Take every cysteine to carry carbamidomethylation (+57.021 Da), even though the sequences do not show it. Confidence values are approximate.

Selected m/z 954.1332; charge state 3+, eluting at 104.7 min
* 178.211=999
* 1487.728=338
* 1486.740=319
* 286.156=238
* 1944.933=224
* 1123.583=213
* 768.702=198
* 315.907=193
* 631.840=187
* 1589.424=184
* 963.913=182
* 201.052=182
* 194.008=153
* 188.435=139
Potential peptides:
1. VWSMLADLEESLGTFQSTK[GG]AVYDR (confidence 60%)
Ion assignments: 286.156 is b2, 1486.740 is y12, 1944.933 is y16

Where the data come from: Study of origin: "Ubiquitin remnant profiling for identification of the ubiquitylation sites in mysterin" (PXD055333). Organism(s): Homo sapiens. Sample conditions: strain: HEK293T; material: cells; genotype: mysterin RING finger and RZ finger mutant (H4014N/H4509A) overexpression; extract: K-ε-GG ubiquitin remnant peptide enrichment. Protease: trypsin. Instrument and fragmentation method: Orbitrap Fusion Lumos, HCD.